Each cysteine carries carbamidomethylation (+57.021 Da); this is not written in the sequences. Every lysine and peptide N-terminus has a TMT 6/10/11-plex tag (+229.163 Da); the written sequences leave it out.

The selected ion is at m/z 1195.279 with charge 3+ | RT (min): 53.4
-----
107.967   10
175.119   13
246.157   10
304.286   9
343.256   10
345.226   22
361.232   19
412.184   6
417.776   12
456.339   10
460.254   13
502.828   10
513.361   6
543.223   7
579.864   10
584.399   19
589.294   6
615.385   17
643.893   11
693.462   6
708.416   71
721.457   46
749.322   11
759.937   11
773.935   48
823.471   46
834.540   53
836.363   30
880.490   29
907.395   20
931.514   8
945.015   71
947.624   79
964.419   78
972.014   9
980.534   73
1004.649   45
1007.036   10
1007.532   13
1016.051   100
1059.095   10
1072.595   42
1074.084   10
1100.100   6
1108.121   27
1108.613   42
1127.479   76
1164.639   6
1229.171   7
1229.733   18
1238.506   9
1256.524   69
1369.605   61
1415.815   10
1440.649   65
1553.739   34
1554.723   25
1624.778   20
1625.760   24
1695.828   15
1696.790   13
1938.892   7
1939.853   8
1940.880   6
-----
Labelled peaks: 1016.05: b19++, 947.62: b7, 964.42: y9, 1127.48: y10, 980.53: b18++, 708.42: b13++, 945.02: b17++, 1256.52: y11, 1440.65: y13, 1369.61: y12, 834.54: b6, 773.94: b14++, 721.46: b5, 823.47: b15++, 1004.65: b8, 1108.61: b21++ M+1, 1072.60: b20++, 1553.74: y14, 836.36: y7, 880.49: b16++, 1108.12: b21++, 345.23: y3, 1624.78: y15, 907.40: y8, 584.40: b4, 361.23: b5++, 615.39: b11++, 1007.53: b19-NH3++, 460.25: y4, 175.12: y1, 417.78: b6++, 749.32: y6, 643.89: b12++, 343.26: b1, 1415.82: b13, 246.16: y2, 1007.04: b19-H2O++, 502.83: b8++, 456.34: b2, 579.86: b10++, 1238.51: y11-H2O, 972.01: b18-NH3++, 1938.89: y18, 1229.17: b23++, 543.22: int PGAGEM, 589.29: y5, 412.18: int PGAGE, 513.36: b3, 693.46: a5
First choice: ILGAHILGPGAGEMVNEAALALEYGASCEDVAR (confidence 99%)
Molecular formula: C152[13C]4H252N41[15N]O50S2; Share of listed intensity explained: 89%; Bond coverage: 31 of 32; Order not shown by the fragments: P9-G10

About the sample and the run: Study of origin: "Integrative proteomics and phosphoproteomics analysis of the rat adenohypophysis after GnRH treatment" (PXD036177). The sample material stems from Rattus norvegicus. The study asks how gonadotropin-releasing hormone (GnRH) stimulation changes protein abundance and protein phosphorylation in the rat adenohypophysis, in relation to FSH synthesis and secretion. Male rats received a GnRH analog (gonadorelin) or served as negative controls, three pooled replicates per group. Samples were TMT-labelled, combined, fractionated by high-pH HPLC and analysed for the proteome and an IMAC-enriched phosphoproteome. Recorded for this sample: material: adenohypophysis; multiplexed conditions: negative control and GnRH (gonadorelin) treated. Proteins were cut into peptides with trypsin. Instrument = Q Exactive HF; fragmentation = HCD.